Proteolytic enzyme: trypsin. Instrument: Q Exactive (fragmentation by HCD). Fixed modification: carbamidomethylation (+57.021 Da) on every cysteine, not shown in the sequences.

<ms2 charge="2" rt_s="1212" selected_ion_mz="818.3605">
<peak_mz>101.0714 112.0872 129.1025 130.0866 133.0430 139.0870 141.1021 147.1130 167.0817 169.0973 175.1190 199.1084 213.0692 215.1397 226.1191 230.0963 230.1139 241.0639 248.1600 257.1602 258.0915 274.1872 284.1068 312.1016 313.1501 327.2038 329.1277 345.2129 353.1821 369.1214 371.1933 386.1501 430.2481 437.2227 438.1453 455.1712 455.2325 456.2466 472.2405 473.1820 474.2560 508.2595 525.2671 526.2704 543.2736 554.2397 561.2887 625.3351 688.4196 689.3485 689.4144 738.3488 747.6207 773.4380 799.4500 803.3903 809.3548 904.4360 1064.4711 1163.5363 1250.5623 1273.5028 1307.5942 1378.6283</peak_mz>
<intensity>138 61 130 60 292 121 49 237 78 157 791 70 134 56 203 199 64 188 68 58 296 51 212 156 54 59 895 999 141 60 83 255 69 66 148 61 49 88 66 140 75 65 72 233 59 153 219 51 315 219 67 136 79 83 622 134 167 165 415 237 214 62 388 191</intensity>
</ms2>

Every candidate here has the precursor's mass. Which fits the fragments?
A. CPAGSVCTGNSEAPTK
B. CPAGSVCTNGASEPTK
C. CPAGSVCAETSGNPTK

The answer is CPAGSVCTNGASEPTK, option B.

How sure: 99%
Peak labels:
147.1130,y1 +K
248.1600,y2 +T
345.2129,y3 +P
474.2560,y4 +E
561.2887,y5 +S
689.3485,y7 +GA
803.3903,y8 +N
904.4360,y9 +T
1064.4711,y10 +C
1163.5363,y11 +V
1250.5623,y12 +S
1307.5942,y13 +G
1378.6283,y14 +A
738.3488,y15 2+ +P
258.0915,b2 +CP
329.1277,b3 +A
386.1501,b4 +G
473.1820,b5 +S
129.1025,y1-H2O
130.0866,y1-NH3
327.2038,y3-H2O
456.2466,y4-H2O
543.2736,y5-H2O
455.1712,b5-H2O
554.2397,b6-H2O
1273.5028,b13-H2O
133.0430,a1
230.0963,a2
809.3548,precursor-H2O 2+
141.1021,int PA-CO
169.0973,int PA
199.1084,int PT
226.1191,int PAG
313.1501,int PAGS